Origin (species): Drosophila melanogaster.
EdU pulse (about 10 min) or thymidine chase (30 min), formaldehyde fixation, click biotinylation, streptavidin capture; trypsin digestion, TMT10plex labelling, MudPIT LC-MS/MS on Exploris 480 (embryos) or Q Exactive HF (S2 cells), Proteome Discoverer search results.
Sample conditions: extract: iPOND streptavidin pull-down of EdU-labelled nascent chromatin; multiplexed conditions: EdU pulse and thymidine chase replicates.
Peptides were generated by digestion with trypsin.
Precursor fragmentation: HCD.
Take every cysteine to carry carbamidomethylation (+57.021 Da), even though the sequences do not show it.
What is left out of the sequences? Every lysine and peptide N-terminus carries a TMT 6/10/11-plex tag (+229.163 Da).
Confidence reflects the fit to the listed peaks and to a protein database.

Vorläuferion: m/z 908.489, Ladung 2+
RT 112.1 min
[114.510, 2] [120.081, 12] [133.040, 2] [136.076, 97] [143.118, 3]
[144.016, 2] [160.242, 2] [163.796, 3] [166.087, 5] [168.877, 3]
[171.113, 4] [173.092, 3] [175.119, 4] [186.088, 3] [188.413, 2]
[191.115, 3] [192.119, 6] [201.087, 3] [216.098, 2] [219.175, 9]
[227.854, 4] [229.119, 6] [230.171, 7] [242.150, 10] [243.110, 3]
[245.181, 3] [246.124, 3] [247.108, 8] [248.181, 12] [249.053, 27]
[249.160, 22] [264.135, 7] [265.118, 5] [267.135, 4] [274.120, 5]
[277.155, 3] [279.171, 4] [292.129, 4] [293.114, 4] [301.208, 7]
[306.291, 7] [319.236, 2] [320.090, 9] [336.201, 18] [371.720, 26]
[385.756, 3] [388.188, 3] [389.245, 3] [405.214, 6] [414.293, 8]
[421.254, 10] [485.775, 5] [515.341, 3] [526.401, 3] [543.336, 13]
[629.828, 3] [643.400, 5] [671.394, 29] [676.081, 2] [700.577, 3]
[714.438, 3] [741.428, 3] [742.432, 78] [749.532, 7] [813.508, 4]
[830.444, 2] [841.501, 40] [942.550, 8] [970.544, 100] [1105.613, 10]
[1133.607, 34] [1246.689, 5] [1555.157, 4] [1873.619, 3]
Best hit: ALEQAVEYIQYLF
Reliability: near certain, 99%
Monoisotopic mass: 1814.9657 Da; Cleavages seen: 11 of 12; Protein match: IP09589p (Dmel\CG14695, Q9VGV0); Species: Drosophila melanogaster; Order not fixed by the main ion series: Q10-Y11
Fragment annotation: immonium F 120.081, immonium Y 136.076, int AV-CO 143.118, y1 166.087, int AV 171.113, int VE 229.119, cleaved tag 230.171, int IQ 242.150, int YI-CO 249.160, int QY-CO 264.135, int EY-CO 265.118, int YI 277.155, y2 279.171, int QY 292.129, int EY 293.114, b1 301.208, int YIQ 405.214, b2 414.293, a3 515.341, b3 543.336, a4 643.400, b4 671.394, a5 714.438, b5 742.432, a6 813.508, b6 841.501, a7 942.550, b7 970.544, a8 1105.613, b8 1133.607, b9 1246.689